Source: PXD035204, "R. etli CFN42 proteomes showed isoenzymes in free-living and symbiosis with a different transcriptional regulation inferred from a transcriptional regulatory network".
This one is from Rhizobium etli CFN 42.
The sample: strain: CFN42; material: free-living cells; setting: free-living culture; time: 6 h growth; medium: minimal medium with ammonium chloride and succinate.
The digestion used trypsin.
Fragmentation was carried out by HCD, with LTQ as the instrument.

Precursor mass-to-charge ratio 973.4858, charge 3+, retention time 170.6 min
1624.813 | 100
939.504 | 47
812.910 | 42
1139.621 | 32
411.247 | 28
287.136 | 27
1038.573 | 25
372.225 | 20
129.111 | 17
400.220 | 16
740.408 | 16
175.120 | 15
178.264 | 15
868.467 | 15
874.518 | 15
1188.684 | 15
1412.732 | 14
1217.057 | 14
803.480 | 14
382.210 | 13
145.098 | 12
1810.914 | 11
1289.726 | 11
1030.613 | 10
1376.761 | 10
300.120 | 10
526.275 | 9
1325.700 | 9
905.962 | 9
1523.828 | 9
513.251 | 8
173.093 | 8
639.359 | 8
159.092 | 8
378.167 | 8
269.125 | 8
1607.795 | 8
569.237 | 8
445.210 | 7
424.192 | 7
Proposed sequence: TAGGIMTTEFVSVPDSWTVAQTLDHVR, 99%
Modifications: none; Chemical formula: C128H200N34O42S; Error: +2.6 ppm; Intensity explained: 78%; Backbone bonds with an ion: 16 of 26; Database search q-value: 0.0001; Taxon: Rhizobium etli
Assigned peaks: 145.10 (a2+); 159.09 (W immonium); 173.09 (b2+); 175.12 (y1+); 269.13 (b4-H2O+); 287.14 (b4+); 300.12 (internal PDS); 372.23 (a5+); 378.17 (internal TEF); 382.21 (b5-H2O+); 400.22 (b5+); 411.25 (y3+); 513.25 (b6-H2O+); 526.28 (y4+); 639.36 (y5+); 740.41 (y6+); 812.91 (y14++); 868.47 (y7+); 905.96 (y16++); 939.50 (y8+); 1038.57 (y9+); 1139.62 (y10+); 1325.70 (y11+); 1412.73 (y12+); 1607.80 (y14-NH3+); 1624.81 (y14+); 1810.91 (y16+)